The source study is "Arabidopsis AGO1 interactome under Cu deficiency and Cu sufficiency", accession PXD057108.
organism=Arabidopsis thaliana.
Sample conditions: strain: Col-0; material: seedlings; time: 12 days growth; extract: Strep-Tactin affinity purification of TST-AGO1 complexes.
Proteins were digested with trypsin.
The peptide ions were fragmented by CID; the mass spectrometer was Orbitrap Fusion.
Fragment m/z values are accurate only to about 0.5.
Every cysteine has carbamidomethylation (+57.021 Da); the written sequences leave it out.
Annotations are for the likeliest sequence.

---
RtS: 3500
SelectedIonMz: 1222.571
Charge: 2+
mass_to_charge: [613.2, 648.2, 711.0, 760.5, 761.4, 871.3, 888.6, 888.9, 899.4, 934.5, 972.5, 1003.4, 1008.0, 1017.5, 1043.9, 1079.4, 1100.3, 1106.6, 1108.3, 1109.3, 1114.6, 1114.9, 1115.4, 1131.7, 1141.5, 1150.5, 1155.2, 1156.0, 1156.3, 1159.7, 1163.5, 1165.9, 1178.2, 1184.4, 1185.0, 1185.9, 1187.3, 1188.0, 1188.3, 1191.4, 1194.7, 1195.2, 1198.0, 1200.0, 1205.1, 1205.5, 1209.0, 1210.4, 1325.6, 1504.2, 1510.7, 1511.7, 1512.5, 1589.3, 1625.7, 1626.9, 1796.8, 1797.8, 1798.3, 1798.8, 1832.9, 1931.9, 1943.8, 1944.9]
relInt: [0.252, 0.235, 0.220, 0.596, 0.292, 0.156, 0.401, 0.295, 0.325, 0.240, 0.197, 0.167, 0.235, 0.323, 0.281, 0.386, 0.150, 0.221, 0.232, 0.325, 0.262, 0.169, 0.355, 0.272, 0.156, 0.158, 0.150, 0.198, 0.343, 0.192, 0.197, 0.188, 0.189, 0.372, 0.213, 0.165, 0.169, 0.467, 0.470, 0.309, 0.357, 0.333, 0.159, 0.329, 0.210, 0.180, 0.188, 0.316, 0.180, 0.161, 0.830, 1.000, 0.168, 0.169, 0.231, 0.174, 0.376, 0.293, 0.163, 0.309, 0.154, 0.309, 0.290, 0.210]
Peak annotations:
m/z 613.2: y(5)
m/z 760.5: y(6) +F
m/z 888.6: y(7) +K
m/z 1017.5: y(8) +E
m/z 1510.7: y(12)
m/z 1625.7: y(13) +D
m/z 1796.8: y(15) +GN
m/z 899.4: y(15)²⁺
m/z 1943.8: y(16) +F
m/z 972.5: y(16)²⁺
m/z 1008.0: y(17)²⁺ +A
m/z 1079.4: y(19)²⁺ +AA
m/z 1114.6: y(20)²⁺ +A
m/z 648.2: b(7)
m/z 934.5: b(10) +GND
m/z 761.4: y(6) isotope
m/z 1797.8: y(15) isotope
m/z 1944.9: y(16) isotope
Best hit: SEAAAAFGNDGCYLEKFVQNPR (0.99)
Mods: only the fixed ones
Formula: C106H158N30O35S
Monoisotopic mass: 2443.1227 Da
Explained intensity: 34%
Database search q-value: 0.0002
Precursor neutral mass: 2443.127 Da
Residues the ladder does not order: S1-E2, G8-N9, G11-L14, V18-R22